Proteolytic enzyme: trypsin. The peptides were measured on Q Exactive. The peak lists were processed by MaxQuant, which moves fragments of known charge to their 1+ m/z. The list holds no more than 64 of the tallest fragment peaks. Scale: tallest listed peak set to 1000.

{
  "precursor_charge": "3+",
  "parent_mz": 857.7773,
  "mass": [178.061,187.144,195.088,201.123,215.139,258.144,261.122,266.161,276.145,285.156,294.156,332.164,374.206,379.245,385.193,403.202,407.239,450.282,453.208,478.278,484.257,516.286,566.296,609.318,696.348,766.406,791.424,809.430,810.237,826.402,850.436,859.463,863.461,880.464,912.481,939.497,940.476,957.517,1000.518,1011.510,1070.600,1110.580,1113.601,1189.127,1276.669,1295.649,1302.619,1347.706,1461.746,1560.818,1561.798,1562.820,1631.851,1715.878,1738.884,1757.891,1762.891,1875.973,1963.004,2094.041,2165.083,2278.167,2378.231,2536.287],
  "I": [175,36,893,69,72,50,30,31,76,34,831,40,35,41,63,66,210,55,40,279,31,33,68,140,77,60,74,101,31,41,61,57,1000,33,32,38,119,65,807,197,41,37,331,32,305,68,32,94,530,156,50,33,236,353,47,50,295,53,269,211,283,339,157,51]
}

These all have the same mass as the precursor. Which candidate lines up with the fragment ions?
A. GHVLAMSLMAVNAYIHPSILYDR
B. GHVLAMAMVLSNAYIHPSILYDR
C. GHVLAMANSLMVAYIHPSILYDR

A

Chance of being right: 0.99
Assignments: 453.21 y3 +YDR, 566.30 y4 +L, 766.41 y6 +SI, 863.46 y7 +P, 1000.52 y8 +H, 1113.60 y9 +I, 1276.67 y10 +Y, 1347.71 y11 +A, 1461.75 y12 +N, 1560.82 y13 +V, 1631.85 y14 +A, 1762.89 y15 +M, 1875.97 y16 +L, 1963.00 y17 +S, 2094.04 y18 +M, 2165.08 y19 +A, 2278.17 y20 +L, 1189.13 y21^2+ +V, 195.09 b2 +GH, 294.16 b3 +V, 407.24 b4 +L, 478.28 b5 +A, 609.32 b6 +M, 696.35 b7 +S, 809.43 b8 +L, 940.48 b9 +M, 1011.51 b10 +A, 1110.58 b11 +V, 1295.65 b13 +NA, 276.15 b3-H2O, 791.42 b8-H2O, 266.16 a3, 379.25 a4, 450.28 a5, 912.48 a9, 201.12 internal-SL, 285.16 internal-AVN, 332.16 internal-MSL, 403.20 internal-LAMS